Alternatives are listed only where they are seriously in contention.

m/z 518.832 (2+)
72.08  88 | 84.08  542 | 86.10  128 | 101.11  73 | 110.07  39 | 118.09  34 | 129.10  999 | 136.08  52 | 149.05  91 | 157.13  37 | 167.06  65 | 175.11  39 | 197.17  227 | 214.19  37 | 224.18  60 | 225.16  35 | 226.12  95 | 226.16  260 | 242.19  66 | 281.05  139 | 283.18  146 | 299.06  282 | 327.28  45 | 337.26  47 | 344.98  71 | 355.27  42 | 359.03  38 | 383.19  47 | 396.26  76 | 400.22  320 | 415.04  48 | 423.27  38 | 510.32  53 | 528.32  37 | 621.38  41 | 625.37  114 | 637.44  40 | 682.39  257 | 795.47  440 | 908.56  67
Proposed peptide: KILGPKPQGV (prob. 99%)
Molecular formula: C48H85N13O12
Calculated mass: 1035.6441 Da
Intensity explained: 54%
Protein: Major facilitator superfamily domain-containing protein 8 (MFSD8, Q8NHS3)
Fragment annotation: y1 (118.09), y2 (175.11), y4 (400.22), y5 (528.32), y6 (625.37), y7 (682.39), y8 (795.47), y9 (908.56), b2 (242.19), b3 (355.27), b6 (637.44), y4-NH3 (383.19), b2-H2O (224.18), b2-NH3 (225.16), b3-H2O (337.26), b8-NH3++ (423.27), a1 (101.11), a2 (214.19), a3 (327.28), prec-NH3++ (510.32), GPK internal (283.18), LGPK internal (396.26), imm(V) (72.08), imm(K-NH3) (84.08), imm(L/I) (86.10)

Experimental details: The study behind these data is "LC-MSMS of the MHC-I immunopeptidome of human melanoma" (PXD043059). Sample species: Homo sapiens. Conditions of this sample: extract: MHC class I immunoprecipitated peptides. There was no protease digestion in this experiment. Tandem mass spectra were obtained on orbitrap.